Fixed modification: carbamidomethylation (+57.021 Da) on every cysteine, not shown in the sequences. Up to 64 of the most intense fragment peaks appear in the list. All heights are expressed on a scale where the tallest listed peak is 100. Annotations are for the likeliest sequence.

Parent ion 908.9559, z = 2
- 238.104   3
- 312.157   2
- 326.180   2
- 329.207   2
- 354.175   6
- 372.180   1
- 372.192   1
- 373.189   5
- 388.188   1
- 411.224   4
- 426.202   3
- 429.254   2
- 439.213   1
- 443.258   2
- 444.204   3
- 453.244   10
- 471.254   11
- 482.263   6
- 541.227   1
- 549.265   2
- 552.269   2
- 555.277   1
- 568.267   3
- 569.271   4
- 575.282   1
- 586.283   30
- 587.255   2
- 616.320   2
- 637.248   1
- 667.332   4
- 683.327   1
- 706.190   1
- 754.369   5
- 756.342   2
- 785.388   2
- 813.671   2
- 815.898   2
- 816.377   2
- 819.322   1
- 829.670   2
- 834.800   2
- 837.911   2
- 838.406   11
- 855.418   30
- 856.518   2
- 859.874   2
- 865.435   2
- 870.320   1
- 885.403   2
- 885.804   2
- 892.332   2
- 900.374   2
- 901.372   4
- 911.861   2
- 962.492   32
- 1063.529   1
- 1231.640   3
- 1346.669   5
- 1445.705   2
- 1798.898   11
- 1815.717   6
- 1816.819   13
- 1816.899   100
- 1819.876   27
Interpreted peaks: y3 411.224; y4 482.263; y6 667.332; y8 865.435; y9 962.492; y10 1063.529; y12 1231.640; y12^2 616.320; y13 1346.669; y14 1445.705; y16^2 837.911; b4 372.192; b5 471.254; b6 586.283; b7 683.327; b8 754.369; b9 855.418; b4-18 354.175; b5-18 453.244; b6-18 568.267; b9-17 838.406; a5 443.258; parent 1816.899; VDP internal 312.157
Proposed sequence: AAQTVDPATPPTGQAYTK (99%)
Calculated monoisotopic mass: 1815.9003 Da; Share of listed intensity explained: 68%; Bonds covered: 11 of 17; Species: Akkermansia muciniphila; Cleavage: one end was not made by the enzyme; Order not shown by the fragments: Q3-T4, P11-T12, G13-Q14, Y16-K18

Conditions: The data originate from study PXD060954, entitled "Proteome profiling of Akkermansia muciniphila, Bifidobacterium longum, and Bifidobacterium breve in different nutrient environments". The origin of the sample is Akkermansia muciniphila ATCC BAA-835. Sample details: strain: ATCC BAA-835; treatment: monoculture; medium: BHI base medium; material: cell pellet; time: 24 h. The sample was digested using trypsin. Note that the instrument was timsTOF Pro.